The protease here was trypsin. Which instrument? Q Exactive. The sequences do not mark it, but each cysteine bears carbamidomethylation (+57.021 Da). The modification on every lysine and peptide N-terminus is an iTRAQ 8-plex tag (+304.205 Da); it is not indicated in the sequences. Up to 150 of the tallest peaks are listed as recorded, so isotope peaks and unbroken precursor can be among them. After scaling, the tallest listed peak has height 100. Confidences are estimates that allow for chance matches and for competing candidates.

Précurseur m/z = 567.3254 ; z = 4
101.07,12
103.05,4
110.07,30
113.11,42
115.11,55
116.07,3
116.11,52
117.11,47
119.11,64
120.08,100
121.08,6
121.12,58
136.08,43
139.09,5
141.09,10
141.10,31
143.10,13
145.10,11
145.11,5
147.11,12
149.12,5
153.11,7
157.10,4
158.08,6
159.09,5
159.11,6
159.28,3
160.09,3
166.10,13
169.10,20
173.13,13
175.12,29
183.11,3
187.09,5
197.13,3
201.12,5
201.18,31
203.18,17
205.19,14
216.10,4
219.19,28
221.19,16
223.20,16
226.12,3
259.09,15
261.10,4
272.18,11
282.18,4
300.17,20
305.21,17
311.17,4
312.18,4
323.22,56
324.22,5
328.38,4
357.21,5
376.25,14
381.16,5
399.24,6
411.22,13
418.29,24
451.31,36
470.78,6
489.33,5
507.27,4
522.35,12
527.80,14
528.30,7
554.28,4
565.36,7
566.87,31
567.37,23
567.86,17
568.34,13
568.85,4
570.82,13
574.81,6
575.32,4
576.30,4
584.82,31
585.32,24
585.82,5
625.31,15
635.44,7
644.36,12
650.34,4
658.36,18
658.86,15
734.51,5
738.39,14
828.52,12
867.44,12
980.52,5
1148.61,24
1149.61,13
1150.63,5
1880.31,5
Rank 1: ISSVQSIVPALEIANQHR
Estimated confidence: very strong, 99%
Modifications: only the fixed ones; Elemental formula: C92[13C]7H168N29[15N]O30; Calculated monoisotopic mass: 2265.2748 Da; Share of listed intensity explained: 35%; Cleavages seen: 9 of 17; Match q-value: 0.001; Protein: 60 kDa heat shock protein, mitochondrial (hsp60, E7D7N6); Organism: Ctenopharyngodon idella; Precursor neutral mass: 2265.272 Da
Assignments:
* 101.07 = Q immonium
* 110.07 = H immonium
* 113.11 = tag reporter
* 115.11 = tag reporter
* 116.11 = tag reporter
* 117.11 = tag reporter
* 119.11 = tag reporter
* 121.12 = tag reporter
* 175.12 = y1
* 305.21 = tag ion
* 312.18 = y2
* 418.29 = b1
* 554.28 = y4
* 574.81 = y10^2
* 575.32 = y10^2 13C
* 625.31 = y5
* 738.39 = y6
* 867.44 = y7
* 980.52 = y8
* 1148.61 = y10
* 1149.61 = y10 13C